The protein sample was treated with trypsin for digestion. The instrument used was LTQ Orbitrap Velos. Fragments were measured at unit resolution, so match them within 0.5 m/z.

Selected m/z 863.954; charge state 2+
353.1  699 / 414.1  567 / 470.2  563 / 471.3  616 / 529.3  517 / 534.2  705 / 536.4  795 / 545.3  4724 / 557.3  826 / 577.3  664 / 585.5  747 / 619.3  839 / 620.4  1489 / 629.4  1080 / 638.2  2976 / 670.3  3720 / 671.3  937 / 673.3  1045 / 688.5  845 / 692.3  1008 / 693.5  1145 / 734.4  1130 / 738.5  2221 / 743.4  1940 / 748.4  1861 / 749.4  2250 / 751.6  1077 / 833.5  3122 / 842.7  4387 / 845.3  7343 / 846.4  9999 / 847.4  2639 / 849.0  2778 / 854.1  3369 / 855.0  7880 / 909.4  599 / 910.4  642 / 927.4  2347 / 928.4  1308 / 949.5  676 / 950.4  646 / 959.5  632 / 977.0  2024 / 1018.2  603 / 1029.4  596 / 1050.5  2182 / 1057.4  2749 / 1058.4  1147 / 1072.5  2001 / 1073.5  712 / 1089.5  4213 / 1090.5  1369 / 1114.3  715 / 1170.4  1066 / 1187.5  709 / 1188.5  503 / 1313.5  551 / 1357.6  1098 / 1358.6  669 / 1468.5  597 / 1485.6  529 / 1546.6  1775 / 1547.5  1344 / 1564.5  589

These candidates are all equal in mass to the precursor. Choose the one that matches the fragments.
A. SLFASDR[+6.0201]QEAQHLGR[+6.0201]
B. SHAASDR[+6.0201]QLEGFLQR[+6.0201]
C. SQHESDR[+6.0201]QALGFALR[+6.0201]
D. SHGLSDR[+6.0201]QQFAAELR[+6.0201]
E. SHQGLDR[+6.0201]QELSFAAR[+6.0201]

The peptide is SHQGLDR[+6.0201]QELSFAAR[+6.0201] (E).

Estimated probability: 99%
Identified fragments: y4 (470.2); y5 (557.3); y6 (670.3); y8 (927.4); y9 (1089.5); y9²⁺ (545.3); b3 (353.1); b6 (638.2); b9 (1057.4); b9²⁺ (529.3); b10 (1170.4); b11²⁺ (629.4); b13²⁺ (738.5); b14 (1546.6); y8-H2O (909.4); y9-NH3 (1072.5); y9-H2O²⁺ (536.4); y10-NH3 (1187.5); y12-NH3 (1357.6); a9 (1029.4); p-H2O²⁺ (855.0); y6 iso1 (671.3); b9 iso1 (1058.4); y9-NH3 iso1 (1073.5); y9 iso1 (1090.5); y10-NH3 iso1 (1188.5); y12-NH3 iso1 (1358.6); b14 iso1 (1547.5)